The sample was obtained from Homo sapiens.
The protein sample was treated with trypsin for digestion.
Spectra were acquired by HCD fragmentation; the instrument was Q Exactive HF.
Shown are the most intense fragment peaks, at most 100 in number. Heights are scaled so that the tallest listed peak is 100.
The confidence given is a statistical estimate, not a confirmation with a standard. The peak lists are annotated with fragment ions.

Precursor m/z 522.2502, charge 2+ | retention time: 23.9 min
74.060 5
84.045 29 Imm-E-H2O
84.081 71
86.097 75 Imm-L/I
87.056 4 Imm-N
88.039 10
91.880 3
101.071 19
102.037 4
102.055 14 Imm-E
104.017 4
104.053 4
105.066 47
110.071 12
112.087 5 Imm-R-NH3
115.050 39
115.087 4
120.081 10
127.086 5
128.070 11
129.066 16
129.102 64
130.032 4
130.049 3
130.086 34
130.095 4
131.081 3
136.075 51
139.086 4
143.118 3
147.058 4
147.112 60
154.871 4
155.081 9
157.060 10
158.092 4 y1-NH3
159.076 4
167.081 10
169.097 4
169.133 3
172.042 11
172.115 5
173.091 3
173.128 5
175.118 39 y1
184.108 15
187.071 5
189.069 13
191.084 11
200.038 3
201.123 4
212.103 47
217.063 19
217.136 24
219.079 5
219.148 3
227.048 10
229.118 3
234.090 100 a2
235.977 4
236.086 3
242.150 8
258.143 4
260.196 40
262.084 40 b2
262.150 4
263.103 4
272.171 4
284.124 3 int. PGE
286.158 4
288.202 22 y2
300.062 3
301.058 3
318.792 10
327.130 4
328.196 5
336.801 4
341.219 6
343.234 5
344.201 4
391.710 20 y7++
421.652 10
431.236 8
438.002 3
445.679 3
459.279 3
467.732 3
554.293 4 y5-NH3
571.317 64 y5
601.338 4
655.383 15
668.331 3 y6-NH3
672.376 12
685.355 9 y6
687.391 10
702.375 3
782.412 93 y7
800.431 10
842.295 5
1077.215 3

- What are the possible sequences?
  SC[Propionamide]PNPGEIR [0.99]

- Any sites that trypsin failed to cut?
  No site was missed.

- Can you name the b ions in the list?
  b2.

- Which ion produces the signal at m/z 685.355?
  Assignment for m/z 685.355: y6, i.e. the last 6 residues (NPGEIR), charge 1+.

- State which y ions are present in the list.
  y1, y2, y5, y6 and y7.